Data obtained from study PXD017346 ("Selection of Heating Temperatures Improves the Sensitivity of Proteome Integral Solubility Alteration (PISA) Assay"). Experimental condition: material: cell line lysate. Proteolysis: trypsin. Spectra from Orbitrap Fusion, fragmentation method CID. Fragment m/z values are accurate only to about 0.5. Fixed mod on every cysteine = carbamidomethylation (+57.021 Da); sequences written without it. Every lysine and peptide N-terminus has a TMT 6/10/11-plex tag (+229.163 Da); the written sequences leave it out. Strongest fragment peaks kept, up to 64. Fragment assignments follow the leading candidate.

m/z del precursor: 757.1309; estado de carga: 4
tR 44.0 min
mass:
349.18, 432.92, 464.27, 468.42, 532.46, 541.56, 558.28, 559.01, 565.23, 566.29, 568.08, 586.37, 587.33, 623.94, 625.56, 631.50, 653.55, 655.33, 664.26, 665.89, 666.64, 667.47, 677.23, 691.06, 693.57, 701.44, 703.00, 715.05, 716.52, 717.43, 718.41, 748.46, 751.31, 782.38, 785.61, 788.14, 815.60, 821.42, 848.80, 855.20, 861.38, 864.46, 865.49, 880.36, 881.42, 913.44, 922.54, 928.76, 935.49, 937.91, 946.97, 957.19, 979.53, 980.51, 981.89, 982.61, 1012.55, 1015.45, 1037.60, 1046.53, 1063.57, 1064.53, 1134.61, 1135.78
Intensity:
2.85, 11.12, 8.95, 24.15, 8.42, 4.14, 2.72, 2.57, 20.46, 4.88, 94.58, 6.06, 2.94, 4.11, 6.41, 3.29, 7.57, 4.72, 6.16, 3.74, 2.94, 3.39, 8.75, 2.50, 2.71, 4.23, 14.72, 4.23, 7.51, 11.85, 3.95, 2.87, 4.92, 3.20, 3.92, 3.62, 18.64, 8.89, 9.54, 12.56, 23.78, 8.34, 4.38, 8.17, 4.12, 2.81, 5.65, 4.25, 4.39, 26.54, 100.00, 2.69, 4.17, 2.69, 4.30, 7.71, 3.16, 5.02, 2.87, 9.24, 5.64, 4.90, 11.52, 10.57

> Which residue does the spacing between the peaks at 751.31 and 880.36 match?
Peak-to-peak difference 129.05; matches glutamate (E), residue mass 129.04.

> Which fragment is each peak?
349.18 = y3 +SSR, 464.27 = y4 +D, 565.23 = y5 +T, 664.26 = y6 +V, 751.31 = y7 +S, 880.36 = y8 +E, 848.80 = y16^2, 717.43 = b5, 864.46 = b6 +F, 432.92 = b6^2, 935.49 = b7 +A, 468.42 = b7^2, 1063.57 = b8 +Q, 532.46 = b8^2, 1134.61 = b9 +A, 568.08 = b9^2, 861.38 = b14^2, 586.37 = b4-18, 566.29 = y5 isotope, 587.33 = b4-18 isotope, 718.41 = b5 isotope, 865.49 = b6 isotope, 881.42 = y8 isotope

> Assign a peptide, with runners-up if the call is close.
TSGELFAQAPVDQFPGTAVESVTDSSR [high]

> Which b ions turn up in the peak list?
b5, b6, b7, b8, b9 and b14.

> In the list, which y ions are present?
y3, y4, y5, y6, y7, y8 and y16.

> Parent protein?
Adaptin ear-binding coat-associated protein 2 (NECAP2, Q9NVZ3), residues 63 to 89.